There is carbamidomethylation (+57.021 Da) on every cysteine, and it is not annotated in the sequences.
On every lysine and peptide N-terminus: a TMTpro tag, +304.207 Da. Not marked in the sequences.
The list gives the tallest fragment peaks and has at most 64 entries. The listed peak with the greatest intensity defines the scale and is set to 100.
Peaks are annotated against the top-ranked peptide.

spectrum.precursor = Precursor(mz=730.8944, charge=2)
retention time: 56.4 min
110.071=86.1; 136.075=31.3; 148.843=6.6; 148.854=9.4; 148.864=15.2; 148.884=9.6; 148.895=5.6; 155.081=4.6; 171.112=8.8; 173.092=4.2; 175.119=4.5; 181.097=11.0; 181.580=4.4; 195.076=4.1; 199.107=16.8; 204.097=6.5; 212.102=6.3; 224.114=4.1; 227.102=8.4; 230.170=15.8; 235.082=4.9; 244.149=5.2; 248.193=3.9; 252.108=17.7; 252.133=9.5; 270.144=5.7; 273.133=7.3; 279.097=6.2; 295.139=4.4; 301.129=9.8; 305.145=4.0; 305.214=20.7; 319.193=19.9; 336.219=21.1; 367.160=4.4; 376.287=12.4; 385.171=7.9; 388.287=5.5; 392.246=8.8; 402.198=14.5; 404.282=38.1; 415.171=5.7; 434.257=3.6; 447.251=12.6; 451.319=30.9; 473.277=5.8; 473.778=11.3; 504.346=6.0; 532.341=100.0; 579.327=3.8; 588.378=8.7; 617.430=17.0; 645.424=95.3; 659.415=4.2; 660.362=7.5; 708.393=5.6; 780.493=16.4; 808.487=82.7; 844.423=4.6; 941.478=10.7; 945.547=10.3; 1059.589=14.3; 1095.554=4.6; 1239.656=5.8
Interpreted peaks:
ion	m/z
y2	204.097
y3	305.145
y4	402.198
b1	404.282
b2	532.341
b3	645.424
b4	808.487
b5	945.547
b5++	473.277
b6	1059.589
y4-NH3	385.171
a1	376.287
a2	504.346
a3	617.430
a4	780.493
int. TA-H2O	155.081
int. PT-CO	171.112
int. TA	173.092
int. PT-H2O	181.097
int. PT	199.107
int. NP	212.102
int. HN-CO	224.114
int. HN	252.108
int. PTA-H2O	252.133
int. PTA	270.144
int. YH-CO	273.133
int. YH	301.129
int. YHN	415.171
imm H	110.071
imm Y	136.075
whole tag	305.214
ID: VQIYHNPTAN [very high]
Mods: only the fixed ones
Mass error: -0.1 ppm
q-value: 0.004
Protein match: Vasodilator-stimulated phosphoprotein (Vasp, P70460)
Position in protein: 36-45
Peptide ends: one end was not made by the enzyme

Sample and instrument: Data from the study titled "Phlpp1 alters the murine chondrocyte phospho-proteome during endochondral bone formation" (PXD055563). Taxon: Mus musculus. Experimental condition: material: chondrocytes; extract: total protein (unenriched); fraction: 05. The digesting enzyme was trypsin. The peptides were measured on Orbitrap Fusion Lumos.